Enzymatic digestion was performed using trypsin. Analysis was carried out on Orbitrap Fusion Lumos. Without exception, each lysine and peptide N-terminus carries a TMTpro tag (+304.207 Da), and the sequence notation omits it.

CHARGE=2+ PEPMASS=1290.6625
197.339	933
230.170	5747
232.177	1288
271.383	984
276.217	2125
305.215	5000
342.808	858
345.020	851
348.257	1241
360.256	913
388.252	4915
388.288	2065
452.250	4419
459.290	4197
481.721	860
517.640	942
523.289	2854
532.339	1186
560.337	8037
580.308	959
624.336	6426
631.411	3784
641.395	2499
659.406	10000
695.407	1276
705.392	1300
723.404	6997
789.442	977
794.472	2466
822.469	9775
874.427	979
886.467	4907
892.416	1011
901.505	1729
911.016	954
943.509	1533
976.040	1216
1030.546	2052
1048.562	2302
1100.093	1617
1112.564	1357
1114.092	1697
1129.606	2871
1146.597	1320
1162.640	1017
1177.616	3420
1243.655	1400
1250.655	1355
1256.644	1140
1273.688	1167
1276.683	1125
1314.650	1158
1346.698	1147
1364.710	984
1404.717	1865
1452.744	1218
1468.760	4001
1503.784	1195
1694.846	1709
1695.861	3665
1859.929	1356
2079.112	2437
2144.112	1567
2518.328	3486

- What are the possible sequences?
  M[+15.9949]ATVYPEPQNKEEFVSS - 99%

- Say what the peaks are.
  tag ion	305.215
b1	452.250
b2-CH4SO	459.290
b2	523.289
b3-CH4SO	560.337
b3	624.336
b4-CH4SO	659.406
a4	695.407
b4-H2O	705.392
b4	723.404
b5-CH4SO	822.469
b5	886.467
internal PQNKE	901.505
internal PQNKEE	1030.546
b7-CH4SO	1048.562
b7	1112.564
y7	1129.606
y8	1243.655
y10	1468.760
y12	1694.846

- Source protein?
  NADP-dependent malic enzyme (Me1, P06801), residues 526 to 542.

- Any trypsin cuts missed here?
  Cleavage did not occur after K11; the total is 1.

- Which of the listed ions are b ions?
  b1, b2, b3, b4, b5 and b7.

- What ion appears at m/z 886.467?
  The peak at m/z 886.467 is assigned to b5, which represents the first 5 residues (MATVY), charge 1+.